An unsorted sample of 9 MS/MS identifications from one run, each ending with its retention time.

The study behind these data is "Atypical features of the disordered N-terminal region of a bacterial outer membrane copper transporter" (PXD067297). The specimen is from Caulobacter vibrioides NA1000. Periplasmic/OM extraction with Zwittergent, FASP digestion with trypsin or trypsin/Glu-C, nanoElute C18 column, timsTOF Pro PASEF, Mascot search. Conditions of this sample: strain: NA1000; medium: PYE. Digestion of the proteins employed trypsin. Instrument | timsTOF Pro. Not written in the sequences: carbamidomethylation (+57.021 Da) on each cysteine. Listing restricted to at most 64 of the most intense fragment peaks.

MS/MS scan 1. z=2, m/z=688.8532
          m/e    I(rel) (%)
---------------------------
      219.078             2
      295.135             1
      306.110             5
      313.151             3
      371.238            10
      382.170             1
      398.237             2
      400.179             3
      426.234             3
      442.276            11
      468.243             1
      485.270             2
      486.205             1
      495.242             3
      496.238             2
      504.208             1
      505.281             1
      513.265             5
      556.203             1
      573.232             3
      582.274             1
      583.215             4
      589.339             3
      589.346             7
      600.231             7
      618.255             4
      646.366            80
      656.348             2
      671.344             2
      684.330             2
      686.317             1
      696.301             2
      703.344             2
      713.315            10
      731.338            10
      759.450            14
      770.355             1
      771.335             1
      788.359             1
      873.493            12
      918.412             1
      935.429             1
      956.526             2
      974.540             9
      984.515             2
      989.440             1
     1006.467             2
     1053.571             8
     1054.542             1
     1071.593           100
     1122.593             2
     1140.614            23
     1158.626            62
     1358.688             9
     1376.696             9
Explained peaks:
371.238  y3 +PVR
442.276  y4 +A
589.346  y5 +F
646.366  y6 +G
759.450  y7 +I
873.493  y8 +N
974.540  y9 +T
1071.593  y10 +P
1158.626  y11 +S
219.078  b2 +SM
306.110  b3 +S
504.208  b5 +PT
618.255  b6 +N
731.338  b7 +I
788.359  b8 +G
935.429  b9 +F
1006.467  b10 +A
956.526  y9-H2O
1140.614  y11-H2O
486.205  b5-H2O
770.355  b8-H2O
771.335  b8-NH3
989.440  b10-NH3
703.344  a7
1376.696  prec
313.151  internal-PTN
400.179  internal-SPTN
426.234  internal-PTNI
Interpretation: SMSPTNIGFAPVR [0.99]
Recorded at 35.9 min

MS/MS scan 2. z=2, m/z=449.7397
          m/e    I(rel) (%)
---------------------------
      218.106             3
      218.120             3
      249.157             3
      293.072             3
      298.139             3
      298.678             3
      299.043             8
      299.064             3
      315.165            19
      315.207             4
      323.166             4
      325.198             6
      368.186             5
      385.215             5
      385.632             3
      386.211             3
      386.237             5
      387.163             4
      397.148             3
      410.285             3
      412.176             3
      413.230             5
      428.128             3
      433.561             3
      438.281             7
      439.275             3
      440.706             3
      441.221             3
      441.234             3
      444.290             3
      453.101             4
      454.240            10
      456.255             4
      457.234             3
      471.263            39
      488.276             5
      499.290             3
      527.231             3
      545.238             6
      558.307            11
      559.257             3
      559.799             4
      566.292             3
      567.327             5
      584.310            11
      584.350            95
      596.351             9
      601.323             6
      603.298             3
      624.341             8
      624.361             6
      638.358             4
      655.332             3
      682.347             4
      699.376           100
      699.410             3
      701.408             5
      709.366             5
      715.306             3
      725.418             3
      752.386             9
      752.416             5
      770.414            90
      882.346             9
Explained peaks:
315.165  y3 +PAQ
471.263  y4 +R
584.350  y5 +L
699.376  y6 +D
770.414  y7 +A
584.310  b6
298.139  y3-NH3
454.240  y4-NH3
567.327  y5-NH3
682.347  y6-NH3
441.221  prec-NH3 2+
325.198  internal-RPA
438.281  internal-LRPA
456.255  internal-ADLR
Interpretation: GAADLRPAQ [0.99]
Recorded at 17.0 min

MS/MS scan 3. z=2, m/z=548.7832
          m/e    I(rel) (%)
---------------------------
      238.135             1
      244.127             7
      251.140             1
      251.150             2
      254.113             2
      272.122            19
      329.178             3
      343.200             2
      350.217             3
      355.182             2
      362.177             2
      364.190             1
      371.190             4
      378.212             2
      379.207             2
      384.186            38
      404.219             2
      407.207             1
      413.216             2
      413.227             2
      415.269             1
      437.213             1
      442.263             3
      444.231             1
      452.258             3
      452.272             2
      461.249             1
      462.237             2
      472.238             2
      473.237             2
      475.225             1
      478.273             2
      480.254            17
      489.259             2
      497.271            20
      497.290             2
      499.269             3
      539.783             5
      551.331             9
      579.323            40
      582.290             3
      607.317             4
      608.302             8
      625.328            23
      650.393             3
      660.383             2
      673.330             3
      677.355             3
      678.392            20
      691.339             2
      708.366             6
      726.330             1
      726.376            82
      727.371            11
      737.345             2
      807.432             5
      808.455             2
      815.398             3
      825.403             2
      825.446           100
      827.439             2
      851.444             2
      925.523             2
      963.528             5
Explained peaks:
384.186  y3 +HVE
497.271  y4 +L
625.328  y5 +Q
726.376  y6 +T
825.446  y7 +V
413.227  y7 2+
272.122  b3 +DGV
371.190  b4 +V
472.238  b5 +T
607.317  y5-H2O
608.302  y5-NH3
708.366  y6-H2O
355.182  y6-NH3 2+
807.432  y7-H2O
404.219  y7-H2O 2+
963.528  y9-H2O
254.113  b3-H2O
582.290  b6-H2O
244.127  a3
539.783  prec-H2O 2+
251.150  internal-LH
350.217  internal-LHV
379.207  internal-QLH
442.263  internal-VTQL
478.273  internal-QLHV
480.254  internal-TQLH
Interpretation: DGVVTQLHVE [0.99]
Recorded at 28.9 min

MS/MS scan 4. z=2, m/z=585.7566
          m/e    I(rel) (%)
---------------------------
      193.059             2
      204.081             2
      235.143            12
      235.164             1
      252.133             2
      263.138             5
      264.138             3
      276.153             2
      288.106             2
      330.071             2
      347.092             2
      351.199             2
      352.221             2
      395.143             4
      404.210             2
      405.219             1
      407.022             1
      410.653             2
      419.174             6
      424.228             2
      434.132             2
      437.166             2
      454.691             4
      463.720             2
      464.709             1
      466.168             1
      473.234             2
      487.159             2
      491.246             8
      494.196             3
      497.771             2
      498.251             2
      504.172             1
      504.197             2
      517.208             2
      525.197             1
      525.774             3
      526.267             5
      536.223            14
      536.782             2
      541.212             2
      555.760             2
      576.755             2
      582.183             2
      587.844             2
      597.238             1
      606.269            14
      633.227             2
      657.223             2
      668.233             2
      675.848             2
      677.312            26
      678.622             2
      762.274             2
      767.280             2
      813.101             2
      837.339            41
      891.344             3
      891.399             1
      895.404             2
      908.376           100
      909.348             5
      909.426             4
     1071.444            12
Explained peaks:
276.153  y2 +EK
404.210  y3 +Q
491.246  y4 +S
606.269  y5 +D
677.312  y6 +A
837.339  y7 +C
419.174  y7 2+
908.376  y8 +A
454.691  y8 2+
1071.444  y9 +Y
536.223  y9 2+
263.138  b2 +VY
473.234  y4-H2O
410.653  y7-NH3 2+
891.344  y8-NH3
235.143  a2
576.755  prec-H2O 2+
434.132  internal-CADS
Interpretation: VYACADSQEK [0.99]
Recorded at 13.9 min

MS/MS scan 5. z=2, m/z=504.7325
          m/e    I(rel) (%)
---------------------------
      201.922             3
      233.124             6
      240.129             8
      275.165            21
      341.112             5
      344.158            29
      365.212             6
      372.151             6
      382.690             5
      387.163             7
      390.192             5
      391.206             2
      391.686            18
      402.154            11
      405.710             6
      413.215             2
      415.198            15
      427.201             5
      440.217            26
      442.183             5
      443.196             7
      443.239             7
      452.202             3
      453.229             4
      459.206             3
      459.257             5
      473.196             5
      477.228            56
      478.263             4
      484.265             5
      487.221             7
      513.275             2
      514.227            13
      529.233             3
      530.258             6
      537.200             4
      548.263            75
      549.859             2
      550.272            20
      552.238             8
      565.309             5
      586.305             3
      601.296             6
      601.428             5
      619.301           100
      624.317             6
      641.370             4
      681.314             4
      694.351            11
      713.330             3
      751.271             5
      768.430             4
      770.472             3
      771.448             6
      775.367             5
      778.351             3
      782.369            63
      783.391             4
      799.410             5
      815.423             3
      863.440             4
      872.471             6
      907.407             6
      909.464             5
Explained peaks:
275.165  y3 +GAK
390.192  y4 +D
477.228  y5 +S
548.263  y6 +A
619.301  y7 +A
782.369  y8 +Y
391.686  y8 2+
440.217  y9 2+ +P
530.258  y6-H2O
601.296  y7-H2O
372.151  b3-H2O
443.196  b4-H2O
514.227  b5-H2O
Interpretation: EPYAASDGAK [0.99]
Recorded at 14.0 min

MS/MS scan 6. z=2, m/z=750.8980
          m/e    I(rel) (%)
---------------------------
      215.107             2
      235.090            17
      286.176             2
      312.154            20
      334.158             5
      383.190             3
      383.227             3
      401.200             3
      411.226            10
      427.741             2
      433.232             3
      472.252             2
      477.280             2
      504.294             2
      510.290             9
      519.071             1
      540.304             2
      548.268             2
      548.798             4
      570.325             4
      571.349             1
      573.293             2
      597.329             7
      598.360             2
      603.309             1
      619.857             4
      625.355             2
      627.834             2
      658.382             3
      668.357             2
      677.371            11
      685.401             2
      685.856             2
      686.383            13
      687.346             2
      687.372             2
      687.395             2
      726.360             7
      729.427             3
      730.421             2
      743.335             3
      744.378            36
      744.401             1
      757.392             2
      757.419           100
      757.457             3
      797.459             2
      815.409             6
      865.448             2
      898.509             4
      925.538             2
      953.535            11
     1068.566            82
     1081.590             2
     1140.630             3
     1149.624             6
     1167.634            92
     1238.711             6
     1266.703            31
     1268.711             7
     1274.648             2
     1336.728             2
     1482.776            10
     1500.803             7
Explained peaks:
235.090  y2 +SE
334.158  y3 +V
433.232  y4 +V
744.378  y7 +PVD
815.409  y8 +A
472.252  b4
573.293  b5 +T
686.383  b6 +L
757.419  b7 +A
427.741  b8 2+ +P
953.535  b9 +V
477.280  b9 2+
1068.566  b10 +D
1167.634  b11 +V
1266.703  b12 +V
677.371  b13 2+ +S
726.360  y7-H2O
1149.624  b11-H2O
625.355  b12-NH3 2+
1336.728  b13-NH3
668.357  b13-H2O 2+
658.382  a6
729.427  a7
1238.711  a12
286.176  internal-TLA
312.154  internal-PVD
383.190  internal-APVD
383.227  internal-TLAP
401.200  internal-DTLA
411.226  internal-PVDV
510.290  internal-PVDVV
Interpretation: SRLDTLAPVDVVSE [0.99]
Recorded at 38.8 min

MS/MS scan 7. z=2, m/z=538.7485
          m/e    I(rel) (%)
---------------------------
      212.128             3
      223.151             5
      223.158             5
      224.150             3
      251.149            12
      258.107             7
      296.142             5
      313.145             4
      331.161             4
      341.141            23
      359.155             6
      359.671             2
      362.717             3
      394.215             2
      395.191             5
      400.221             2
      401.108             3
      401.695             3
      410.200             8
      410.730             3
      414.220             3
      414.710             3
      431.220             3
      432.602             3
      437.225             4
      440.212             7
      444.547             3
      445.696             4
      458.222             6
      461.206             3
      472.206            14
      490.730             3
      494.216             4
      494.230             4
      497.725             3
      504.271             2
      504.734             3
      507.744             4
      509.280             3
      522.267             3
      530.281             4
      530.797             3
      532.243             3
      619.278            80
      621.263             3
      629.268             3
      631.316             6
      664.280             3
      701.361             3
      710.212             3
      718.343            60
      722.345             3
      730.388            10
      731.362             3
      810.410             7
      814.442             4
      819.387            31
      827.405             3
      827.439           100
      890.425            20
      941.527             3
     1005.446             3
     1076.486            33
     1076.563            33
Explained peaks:
472.206  y3 +CHR
619.278  y4 +F
718.343  y5 +V
359.671  y5 2+
819.387  y6 +T
410.200  y6 2+
890.425  y7 +A
1005.446  y8 +D
258.107  b3 +ADA
359.155  b4 +T
458.222  b5 +V
494.230  y8-H2O 2+
341.141  b4-H2O
440.212  b5-H2O
331.161  a4
1076.486  prec
Interpretation: ADATVFCHR [0.99]
Recorded at 18.8 min

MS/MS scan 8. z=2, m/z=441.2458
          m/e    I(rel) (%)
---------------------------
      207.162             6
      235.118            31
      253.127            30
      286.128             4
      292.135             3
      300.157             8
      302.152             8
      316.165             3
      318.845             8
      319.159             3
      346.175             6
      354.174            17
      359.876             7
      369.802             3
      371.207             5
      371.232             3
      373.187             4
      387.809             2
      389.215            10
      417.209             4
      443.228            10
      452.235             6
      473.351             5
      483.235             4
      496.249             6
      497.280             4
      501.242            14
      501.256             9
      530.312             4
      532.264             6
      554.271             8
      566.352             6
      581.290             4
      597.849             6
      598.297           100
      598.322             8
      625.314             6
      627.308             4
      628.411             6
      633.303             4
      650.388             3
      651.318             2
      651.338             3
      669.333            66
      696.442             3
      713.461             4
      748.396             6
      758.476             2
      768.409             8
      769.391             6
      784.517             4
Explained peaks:
253.127  y2 +PH
354.174  y3 +T
501.242  y4 +F
598.297  y5 +P
669.333  y6 +A
768.409  y7 +V
235.118  y2-H2O
483.235  y4-H2O
651.318  y6-H2O
316.165  internal-APF
346.175  internal-PFT
417.209  internal-APFT
443.228  internal-PFTP
Interpretation: LVAPFTPH [0.99]
Recorded at 30.9 min

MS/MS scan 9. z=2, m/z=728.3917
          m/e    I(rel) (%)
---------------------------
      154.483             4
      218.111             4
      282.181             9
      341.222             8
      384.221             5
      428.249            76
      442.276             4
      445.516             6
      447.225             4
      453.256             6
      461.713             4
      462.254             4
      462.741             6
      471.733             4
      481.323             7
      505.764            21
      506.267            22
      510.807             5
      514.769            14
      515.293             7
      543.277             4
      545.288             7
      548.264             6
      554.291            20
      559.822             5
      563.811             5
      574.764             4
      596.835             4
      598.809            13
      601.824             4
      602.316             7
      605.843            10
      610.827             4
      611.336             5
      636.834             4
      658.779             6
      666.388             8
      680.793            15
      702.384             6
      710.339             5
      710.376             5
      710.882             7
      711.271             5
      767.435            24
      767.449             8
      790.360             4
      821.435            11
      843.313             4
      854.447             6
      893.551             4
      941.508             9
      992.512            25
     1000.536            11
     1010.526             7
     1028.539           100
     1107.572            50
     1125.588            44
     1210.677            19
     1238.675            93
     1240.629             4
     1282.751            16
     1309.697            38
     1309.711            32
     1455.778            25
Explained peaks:
218.111  y2 +AQ
428.249  y4 +PI
515.293  y5 +S
602.316  y6 +S
666.388  b6
767.435  b7 +T
384.221  b7 2+
941.508  b9 +SS
1028.539  b10 +S
514.769  b10 2+
1125.588  b11 +P
1238.675  b12 +I
1309.711  b13 +A
462.254  b9-H2O 2+
462.741  b9-NH3 2+
1010.526  b10-H2O
505.764  b10-H2O 2+
506.267  b10-NH3 2+
1107.572  b11-H2O
554.291  b11-H2O 2+
610.827  b12-H2O 2+
611.336  b12-NH3 2+
1000.536  a10
1210.677  a12
1455.778  prec
282.181  internal-PIA
Interpretation: IARPDLTSSSPIAQ [0.99]
Recorded at 27.3 min